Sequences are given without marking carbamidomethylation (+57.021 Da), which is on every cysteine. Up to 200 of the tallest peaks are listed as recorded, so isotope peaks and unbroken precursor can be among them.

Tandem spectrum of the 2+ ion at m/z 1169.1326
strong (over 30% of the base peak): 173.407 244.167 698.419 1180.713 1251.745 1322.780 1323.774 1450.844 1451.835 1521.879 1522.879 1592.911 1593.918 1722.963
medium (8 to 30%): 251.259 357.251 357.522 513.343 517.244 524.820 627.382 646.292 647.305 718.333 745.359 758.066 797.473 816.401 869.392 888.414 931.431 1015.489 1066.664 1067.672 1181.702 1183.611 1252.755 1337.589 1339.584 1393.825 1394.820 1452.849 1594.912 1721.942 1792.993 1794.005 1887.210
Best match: VVGSMAAEAAGAAANGLVVANGVIPK
How sure: 99%
Could also be: none found
PTMs: none
Formula: C101H173N29O32S
Theoretical neutral mass: 2336.2522 Da
Bond coverage: 15 of 25
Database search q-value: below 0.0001
Taxon: Ferrimicrobium acidiphilum
Neutral mass: 2336.251 Da
Peak annotations:
y2 244.167
y3 357.251
y5 513.343
y6 627.382
y7 698.419
b8 745.359
b9 816.401
b12 1015.489
y11 1066.664
y11 13C 1067.672
y12 1180.713
y13 1251.745
y13 13C 1252.755
y14 1322.780
y14 13C 1323.774
y15 1393.825
y15 13C 1394.820
y16 1450.844
y16 13C 1451.835
y16 13C2 1452.849
y17 1521.879
y17 13C 1522.879
y18 1592.911
y18 13C 1593.918
y18 13C2 1594.912
y19 1721.942
y20 1792.993
y20 13C 1794.005

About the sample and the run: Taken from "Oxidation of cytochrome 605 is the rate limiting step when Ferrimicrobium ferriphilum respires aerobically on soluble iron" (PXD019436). The sample was prepared from Ferrimicrobium acidiphilum DSM 19497. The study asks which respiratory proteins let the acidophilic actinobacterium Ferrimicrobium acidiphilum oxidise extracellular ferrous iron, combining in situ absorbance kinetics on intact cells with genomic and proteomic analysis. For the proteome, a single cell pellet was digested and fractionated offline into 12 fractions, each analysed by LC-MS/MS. Experimental condition: strain: DSM 19497; material: cells. The peptides result from digestion with trypsin. Note that the data were acquired on Orbitrap Fusion with HCD fragmentation.